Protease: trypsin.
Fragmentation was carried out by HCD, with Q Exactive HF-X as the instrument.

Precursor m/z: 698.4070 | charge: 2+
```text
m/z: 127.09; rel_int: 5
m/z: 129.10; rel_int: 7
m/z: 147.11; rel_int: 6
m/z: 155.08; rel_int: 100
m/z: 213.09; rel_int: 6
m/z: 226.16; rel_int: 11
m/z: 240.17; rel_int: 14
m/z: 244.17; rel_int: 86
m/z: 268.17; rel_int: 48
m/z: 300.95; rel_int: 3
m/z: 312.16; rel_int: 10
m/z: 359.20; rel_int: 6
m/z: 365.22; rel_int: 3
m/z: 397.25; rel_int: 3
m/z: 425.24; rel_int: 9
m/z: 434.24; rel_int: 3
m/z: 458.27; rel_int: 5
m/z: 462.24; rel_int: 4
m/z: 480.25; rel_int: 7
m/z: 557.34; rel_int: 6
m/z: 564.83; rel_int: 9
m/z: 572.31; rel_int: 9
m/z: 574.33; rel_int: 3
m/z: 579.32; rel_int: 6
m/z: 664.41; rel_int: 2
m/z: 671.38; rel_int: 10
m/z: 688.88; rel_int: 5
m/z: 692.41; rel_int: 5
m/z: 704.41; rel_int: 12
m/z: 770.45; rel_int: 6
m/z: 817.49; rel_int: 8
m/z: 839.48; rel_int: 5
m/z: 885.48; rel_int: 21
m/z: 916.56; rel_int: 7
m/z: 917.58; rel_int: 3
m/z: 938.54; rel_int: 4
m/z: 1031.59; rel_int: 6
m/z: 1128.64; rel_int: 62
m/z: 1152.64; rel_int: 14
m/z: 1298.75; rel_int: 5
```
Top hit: PGLPDVLFVVDPK [high]
Elemental formula: C67H106N14O18; Calculated monoisotopic mass: 1394.7810 Da; Mass error: +13.2 ppm; Matched intensity: 91%; Termini: one end was not made by the enzyme; Residues the ladder does not order: none
Fragment matches: a2 at 127.09 | y1-H2O at 129.10 | y1 at 147.11 | b2 at 155.08 | internal-PD at 213.09 | y2-H2O at 226.16 | a3 at 240.17 | y2 at 244.17 | b3 at 268.17 | internal-PDV at 312.16 | y3 at 359.20 | b4 at 365.22 | internal-LPDV at 425.24 | y4 at 458.27 | b5-H2O at 462.24 | b5 at 480.25 | y5 at 557.34 | y10^2+ at 564.83 | internal-PDVLF at 572.31 | b6 at 579.32 | a7 at 664.41 | internal-PDVLFV at 671.38 | b7 at 692.41 | y6 at 704.41 | y7 at 817.49 | b8 at 839.48 | y8 at 916.56 | b9 at 938.54 | y9 at 1031.59 | y10 at 1128.64 | b11 at 1152.64 | y12 at 1298.75